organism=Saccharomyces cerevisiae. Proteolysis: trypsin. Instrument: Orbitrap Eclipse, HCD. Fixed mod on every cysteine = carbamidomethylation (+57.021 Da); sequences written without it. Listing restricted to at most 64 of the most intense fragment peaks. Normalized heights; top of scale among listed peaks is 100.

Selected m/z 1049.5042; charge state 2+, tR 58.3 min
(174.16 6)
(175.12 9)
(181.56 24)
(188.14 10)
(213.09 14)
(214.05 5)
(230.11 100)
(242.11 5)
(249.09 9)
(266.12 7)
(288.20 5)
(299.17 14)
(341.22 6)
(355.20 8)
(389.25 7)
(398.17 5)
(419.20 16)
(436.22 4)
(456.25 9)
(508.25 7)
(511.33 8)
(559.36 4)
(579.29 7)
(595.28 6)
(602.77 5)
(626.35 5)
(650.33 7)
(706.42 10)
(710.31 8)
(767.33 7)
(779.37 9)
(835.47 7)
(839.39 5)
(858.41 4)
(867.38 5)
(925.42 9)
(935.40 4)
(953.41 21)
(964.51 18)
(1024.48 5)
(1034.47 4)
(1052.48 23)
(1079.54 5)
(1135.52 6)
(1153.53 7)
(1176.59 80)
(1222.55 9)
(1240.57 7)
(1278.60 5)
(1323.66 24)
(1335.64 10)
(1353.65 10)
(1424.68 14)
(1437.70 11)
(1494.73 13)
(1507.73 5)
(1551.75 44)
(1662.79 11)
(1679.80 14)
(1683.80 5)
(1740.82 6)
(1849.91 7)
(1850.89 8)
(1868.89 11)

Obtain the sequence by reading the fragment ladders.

Converting the precursor at m/z 1049.5042 (2+) to neutral mass gives 2096.994 Da.

The y ladder begins at 19.018 (water plus a proton) and is read from the C-terminus:
y1 175.12: +156.10 = R
y2 288.20: +113.08 = L/I
y3 389.25: +101.05 = T
y ion 559.36: +170.11 = maybe A + V, or G + L/I; order not shown
y ion 706.42: +147.06 = F
y ion 835.47: +129.05 = E
y ion 964.51: +129.04 = E
y ion 1079.54: +115.03 = D
y ion 1176.59: +97.05 = P
y ion 1323.66: +147.07 = F
y ion 1437.70: +114.04 = N
y ion 1494.73: +57.03 = G
y ion 1551.75: +57.02 = G
y ion 1679.80: +128.05 = Q
y ion 1849.91: +170.11 = maybe A + V, or G + L/I; order not shown
The whole peptide (MH+) lies 248.09 above the last y ion, matching maybe M(+15.99) + T; order not shown

Series: b; read from: N-terminus; start: a proton (1.007):
b2 249.09: +248.08 = maybe M(+15.99) + T; order not shown
b ion 419.20: +170.11 = maybe A + V, or G + L/I; order not shown

Sequence with mass gaps: <248.08><170.11>QGGNFPDEEF<170.11>TLR. I and L are not distinguished.

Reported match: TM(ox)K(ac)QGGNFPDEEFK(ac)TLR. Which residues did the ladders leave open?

248.08 Da is TM(ox), whose residues add up to 248.083.
170.11 Da is K(ac), whose residues add up to 170.106.
170.11 Da is K(ac), whose residues add up to 170.106.
The peptide's calculated mass is 2096.984 Da.

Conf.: 0.90
Matched peaks: {"y(1)": 175.12, "b(2)": 249.09, "y(2)": 288.20, "b(3)-64": 355.20, "y(3)": 389.25, "b(3)": 419.20, "y(4)": 559.36, "y(5)": 706.42, "y(6)": 835.47, "b(8)-64": 858.41, "y(7)": 964.51, "y(8)": 1079.54, "y(9)": 1176.59, "y(10)": 1323.66, "y(11)": 1437.70, "y(12)": 1494.73, "y(13)": 1551.75, "y(14)-17": 1662.79, "y(14)": 1679.80, "y(15)": 1849.91}